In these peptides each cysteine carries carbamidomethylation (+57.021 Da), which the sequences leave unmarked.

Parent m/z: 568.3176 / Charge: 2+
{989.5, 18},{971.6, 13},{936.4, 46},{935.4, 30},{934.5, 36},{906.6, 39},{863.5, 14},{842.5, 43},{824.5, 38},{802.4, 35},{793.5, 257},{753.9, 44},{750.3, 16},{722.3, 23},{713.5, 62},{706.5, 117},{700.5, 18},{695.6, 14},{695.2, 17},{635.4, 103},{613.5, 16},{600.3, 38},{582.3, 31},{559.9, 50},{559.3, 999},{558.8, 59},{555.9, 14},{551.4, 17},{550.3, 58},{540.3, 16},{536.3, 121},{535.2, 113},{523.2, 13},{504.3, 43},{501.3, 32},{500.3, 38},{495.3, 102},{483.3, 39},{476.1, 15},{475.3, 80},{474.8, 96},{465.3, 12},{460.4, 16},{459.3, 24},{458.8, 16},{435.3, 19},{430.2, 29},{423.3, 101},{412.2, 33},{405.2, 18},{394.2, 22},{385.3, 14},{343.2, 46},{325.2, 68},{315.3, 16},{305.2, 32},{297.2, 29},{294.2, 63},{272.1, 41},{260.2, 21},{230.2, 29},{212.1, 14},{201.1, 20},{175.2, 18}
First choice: AGTLSAVIEFK
Confidence: 99%
Chemical formula: C52H86N12O16
Theoretical neutral mass: 1134.6285 Da
Mass error: -6.9 ppm
Bond coverage: 8 of 10
From protein: Adenylate kinase active site lid domain-containing protein (AB1Y20_012175, A0AB34IQF8)
Residues: 119-129
Organism: Prymnesium parvum
Interpreted peaks:
230.2 b3
294.2 y2
325.2 b4-H2O
343.2 b4
412.2 b5-H2O
423.3 y3
430.2 b5
483.3 b6-H2O
495.3 y9-H2O^2+
501.3 b6
504.3 y9^2+
536.3 y4
559.3 precursor-H2O^2+
582.3 b7-H2O
600.3 b7
635.4 y5
706.5 y6
713.5 b8
793.5 y7
824.5 b9-H2O
842.5 b9
906.6 y8

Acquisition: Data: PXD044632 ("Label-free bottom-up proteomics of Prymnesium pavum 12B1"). The sample was prepared from Prymnesium parvum. Sample details: strain: 12B1; material: lyophilized cell pellet; extract: tryptic peptides (urea/SDS lysate). The digestion used trypsin. Instrument and fragmentation method: Orbitrap Fusion, CID. Fragment tolerance: 0.5 m/z.